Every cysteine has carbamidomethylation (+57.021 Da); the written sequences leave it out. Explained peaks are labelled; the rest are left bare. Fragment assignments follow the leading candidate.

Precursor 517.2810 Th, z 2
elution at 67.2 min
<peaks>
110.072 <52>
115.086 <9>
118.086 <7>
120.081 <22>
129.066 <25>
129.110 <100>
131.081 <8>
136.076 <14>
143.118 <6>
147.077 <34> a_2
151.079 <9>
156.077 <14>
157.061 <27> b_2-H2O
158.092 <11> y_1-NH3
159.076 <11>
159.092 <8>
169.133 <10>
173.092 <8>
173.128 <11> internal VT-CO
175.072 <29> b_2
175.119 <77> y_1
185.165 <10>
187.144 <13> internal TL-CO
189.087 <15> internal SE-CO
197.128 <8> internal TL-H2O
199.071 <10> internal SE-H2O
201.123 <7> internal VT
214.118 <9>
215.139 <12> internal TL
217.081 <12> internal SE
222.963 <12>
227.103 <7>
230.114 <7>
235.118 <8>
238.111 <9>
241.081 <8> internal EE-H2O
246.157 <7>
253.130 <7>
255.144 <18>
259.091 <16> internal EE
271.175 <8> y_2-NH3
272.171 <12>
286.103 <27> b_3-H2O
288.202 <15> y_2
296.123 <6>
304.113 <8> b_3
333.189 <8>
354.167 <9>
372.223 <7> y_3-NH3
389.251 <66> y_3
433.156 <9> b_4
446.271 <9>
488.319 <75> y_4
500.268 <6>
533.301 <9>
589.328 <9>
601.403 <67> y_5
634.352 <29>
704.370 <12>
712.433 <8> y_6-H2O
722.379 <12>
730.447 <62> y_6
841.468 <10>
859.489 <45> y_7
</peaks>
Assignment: SSEELVTLR
Probability correct: 0.99
Formula: C43H76N12O17
Mass error: +2.2 ppm
Organism: Homo sapiens
Precursor neutral mass: 1032.547 Da
Specificity: one end was not made by the enzyme

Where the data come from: This sample is of Homo sapiens origin. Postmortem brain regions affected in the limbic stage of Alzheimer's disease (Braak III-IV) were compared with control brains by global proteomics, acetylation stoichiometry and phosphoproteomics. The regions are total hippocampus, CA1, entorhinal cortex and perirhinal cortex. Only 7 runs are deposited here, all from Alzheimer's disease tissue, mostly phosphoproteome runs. Digestion enzyme: trypsin. How were the spectra acquired? On Q Exactive HF, using HCD.